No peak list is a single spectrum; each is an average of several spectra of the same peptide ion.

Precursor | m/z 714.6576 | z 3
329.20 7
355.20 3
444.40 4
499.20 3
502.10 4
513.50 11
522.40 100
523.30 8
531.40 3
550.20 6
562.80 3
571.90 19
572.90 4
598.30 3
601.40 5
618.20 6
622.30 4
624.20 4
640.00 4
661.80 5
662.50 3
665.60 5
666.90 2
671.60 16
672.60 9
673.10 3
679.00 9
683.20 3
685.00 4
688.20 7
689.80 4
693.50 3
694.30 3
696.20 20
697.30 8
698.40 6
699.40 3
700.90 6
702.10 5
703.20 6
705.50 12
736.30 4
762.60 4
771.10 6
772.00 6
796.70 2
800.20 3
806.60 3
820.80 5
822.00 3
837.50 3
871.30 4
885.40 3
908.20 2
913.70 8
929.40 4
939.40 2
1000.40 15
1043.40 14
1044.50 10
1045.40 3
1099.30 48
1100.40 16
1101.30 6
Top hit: DGEAEVAQEAVPQEASSDGPR
ID confidence: 99%
Modified residues: none
Chemical formula: C86H136N26O38
Calculated mass: 2140.9509 Da
Share of listed intensity explained: 51%
Residues the ladder does not order: D1-A4, V6-Q8, E9-A10, P12-A15, S16-D18, G19-R21
Labelled peaks:
329.20 7 y(3)
355.20 3 unknown
444.40 4 unknown
499.20 3 unknown
502.10 4 b(5)
513.50 11 unknown
522.40 100 y(10)^2
523.30 8 unknown
531.40 3 unknown
550.20 6 b(11)^2
562.80 3 unknown
571.90 19 y(11)^2
572.90 4 unknown
598.30 3 unknown
601.40 5 unknown
618.20 6 y(6)
622.30 4 unknown
624.20 4 unknown
640.00 4 unknown
661.80 5 unknown
662.50 3 unknown
665.60 5 unknown
666.90 2 unknown
671.60 16 y(13)^2
672.60 9 unknown
673.10 3 unknown
679.00 9 unknown
683.20 3 unknown
685.00 4 unknown
688.20 7 unknown
689.80 4 unknown
693.50 3 unknown
694.30 3 unknown
696.20 20 unknown
697.30 8 unknown
698.40 6 unknown
699.40 3 unknown
700.90 6 unknown
702.10 5 unknown
703.20 6 unknown
705.50 12 unknown
736.30 4 unknown
762.60 4 unknown
771.10 6 unknown
772.00 6 unknown
796.70 2 unknown
800.20 3 unknown
806.60 3 unknown
820.80 5 unknown
822.00 3 unknown
837.50 3 unknown
871.30 4 unknown
885.40 3 y(17)^2
908.20 2 unknown
913.70 8 unknown
929.40 4 unknown
939.40 2 unknown
1000.40 15 b(10)
1043.40 14 y(10)
1044.50 10 y(10) M+1
1045.40 3 unknown
1099.30 48 b(11)
1100.40 16 b(11) M+1
1101.30 6 unknown

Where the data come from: The sample derives from Rattus norvegicus. Precursors were fragmented using CID. Fragments were measured at unit resolution, so match them within 0.5 m/z.